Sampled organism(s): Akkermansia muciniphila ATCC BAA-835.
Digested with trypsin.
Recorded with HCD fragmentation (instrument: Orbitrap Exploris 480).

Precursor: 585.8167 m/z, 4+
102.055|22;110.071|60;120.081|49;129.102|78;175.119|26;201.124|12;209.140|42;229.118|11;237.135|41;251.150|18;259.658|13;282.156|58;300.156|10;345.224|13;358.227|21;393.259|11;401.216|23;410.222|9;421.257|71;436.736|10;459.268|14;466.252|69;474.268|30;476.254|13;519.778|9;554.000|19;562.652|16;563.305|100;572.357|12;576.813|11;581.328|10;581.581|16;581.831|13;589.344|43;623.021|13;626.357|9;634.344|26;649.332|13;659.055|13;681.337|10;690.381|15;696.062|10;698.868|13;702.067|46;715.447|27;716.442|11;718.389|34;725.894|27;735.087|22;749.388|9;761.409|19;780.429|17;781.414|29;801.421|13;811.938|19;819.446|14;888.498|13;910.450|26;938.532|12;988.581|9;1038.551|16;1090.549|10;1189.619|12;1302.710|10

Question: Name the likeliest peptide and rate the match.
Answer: HLGIPAETAAEVLKEFAPPGHR
ID confidence: very high

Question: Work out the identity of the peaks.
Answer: E immonium 102.055 | H immonium 110.071 | F immonium 120.081 | y1 175.119 | int EV-CO 201.124 | int EV 229.118 | b2 251.150 | b5(2+) 259.658 | y5(2+) 282.156 | int AEV 300.156 | a4 393.259 | b8-H2O(2+) 401.216 | b8(2+) 410.222 | b4 421.257 | b9-H2O(2+) 436.736 | y4 466.252 | int KEFA 476.254 | y9(2+) 519.778 | y5 563.305 | b6 589.344 | y6 634.344 | y12(2+) 690.381 | b7 718.389 | y13(2+) 725.894 | y14(2+) 761.409 | b15(2+) 780.429 | y7 781.414 | b8-H2O 801.421 | y15(2+) 811.938 | b8 819.446 | y8 910.450 | y9 1038.551 | b11 1090.549 | b12 1189.619 | b13 1302.710

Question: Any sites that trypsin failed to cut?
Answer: Cleavage did not occur after K14; the total is 1.

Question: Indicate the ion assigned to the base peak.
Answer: The ion observed at m/z 563.305 is y5. It represents the last 5 residues (PPGHR), charge 1+.